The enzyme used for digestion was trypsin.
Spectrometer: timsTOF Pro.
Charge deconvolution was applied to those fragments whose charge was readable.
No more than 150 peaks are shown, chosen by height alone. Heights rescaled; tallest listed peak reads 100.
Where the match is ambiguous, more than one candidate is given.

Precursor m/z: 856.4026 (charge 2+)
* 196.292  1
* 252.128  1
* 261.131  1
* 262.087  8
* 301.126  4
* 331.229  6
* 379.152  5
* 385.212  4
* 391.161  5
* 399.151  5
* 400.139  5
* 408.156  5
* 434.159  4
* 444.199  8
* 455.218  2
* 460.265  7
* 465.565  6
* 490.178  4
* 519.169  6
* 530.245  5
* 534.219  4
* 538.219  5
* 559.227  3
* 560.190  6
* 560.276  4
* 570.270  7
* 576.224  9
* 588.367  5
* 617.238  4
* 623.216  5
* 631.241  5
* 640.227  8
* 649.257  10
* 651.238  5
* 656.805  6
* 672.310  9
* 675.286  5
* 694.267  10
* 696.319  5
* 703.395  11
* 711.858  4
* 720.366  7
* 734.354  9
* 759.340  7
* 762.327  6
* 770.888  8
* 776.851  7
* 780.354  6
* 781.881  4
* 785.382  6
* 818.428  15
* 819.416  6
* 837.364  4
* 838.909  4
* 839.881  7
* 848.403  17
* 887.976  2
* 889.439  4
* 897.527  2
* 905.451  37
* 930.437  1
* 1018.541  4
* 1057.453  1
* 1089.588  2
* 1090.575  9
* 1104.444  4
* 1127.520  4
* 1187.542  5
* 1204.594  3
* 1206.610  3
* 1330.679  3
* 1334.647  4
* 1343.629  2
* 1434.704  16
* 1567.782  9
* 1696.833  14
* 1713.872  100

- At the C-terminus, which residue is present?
  Lysine (K)

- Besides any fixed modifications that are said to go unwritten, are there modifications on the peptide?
  Yep: deamidation on N9.

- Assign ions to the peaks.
  331.229 (y3), 588.367 (y5), 703.395 (y6), 818.428 (y7), 905.451 (y8), 1018.541 (y9), 1089.588 (y10), 1204.594 (y11), 1434.704 (y13), 694.267 (b6)

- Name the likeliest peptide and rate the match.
  - NYTEDAISN[Deamidated]DKEAIK | 0.98

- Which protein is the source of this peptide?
  Proteasome subunit alpha type-8 (Psma8, Q9CWH6), residues 177 to 191.

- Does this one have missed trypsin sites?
  The number of missed sites is 1: after K11.

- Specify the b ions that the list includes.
  b6.

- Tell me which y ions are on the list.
  y3, y5, y6, y7, y8, y9, y10, y11 and y13.